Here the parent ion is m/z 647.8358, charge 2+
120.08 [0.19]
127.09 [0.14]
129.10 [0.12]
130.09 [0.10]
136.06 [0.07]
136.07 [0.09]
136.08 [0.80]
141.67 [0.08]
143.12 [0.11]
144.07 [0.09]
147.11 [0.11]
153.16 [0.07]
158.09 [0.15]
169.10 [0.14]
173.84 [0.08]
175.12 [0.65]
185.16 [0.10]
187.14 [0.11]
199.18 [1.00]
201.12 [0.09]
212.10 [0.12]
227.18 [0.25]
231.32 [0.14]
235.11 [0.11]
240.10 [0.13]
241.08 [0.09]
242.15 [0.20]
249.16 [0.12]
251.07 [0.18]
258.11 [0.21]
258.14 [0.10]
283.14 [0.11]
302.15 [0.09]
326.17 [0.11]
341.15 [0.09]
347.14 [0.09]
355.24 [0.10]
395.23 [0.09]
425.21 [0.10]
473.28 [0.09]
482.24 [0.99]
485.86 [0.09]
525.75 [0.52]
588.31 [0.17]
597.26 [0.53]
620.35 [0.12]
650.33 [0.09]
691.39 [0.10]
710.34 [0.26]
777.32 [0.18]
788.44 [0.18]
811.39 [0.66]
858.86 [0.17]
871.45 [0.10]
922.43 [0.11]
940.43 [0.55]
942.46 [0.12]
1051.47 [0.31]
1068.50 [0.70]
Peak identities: [(136.08, "immonium Y"), (158.09, "y1-NH3"), (175.12, "y1"), (199.18, "a2"), (227.18, "b2"), (240.10, "internal QE-H2O"), (242.15, "internal IQ"), (258.11, "internal QE"), (355.24, "b3"), (425.21, "y3"), (482.24, "y4"), (525.75, "y9-H2O++"), (597.26, "y5"), (710.34, "y6"), (811.39, "y7"), (922.43, "y8-H2O"), (940.43, "y8"), (1051.47, "y9-NH3"), (1068.50, "y9")]
Sequences that fit:
#1 IIQETLDGSYR | 99%
PTMs: none
Chemical formula: C56H91N15O20
Calculated mass: 1293.6565 Da
Source protein: Pectate lyase (GCM10007049_23960, A0A918URN1)
Residues: 636-646
Species: Echinicola pacifica
Neutral mass: 1293.657 Da

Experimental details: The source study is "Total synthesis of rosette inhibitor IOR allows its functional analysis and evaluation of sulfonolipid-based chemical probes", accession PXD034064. Enzyme used for proteolysis: trypsin.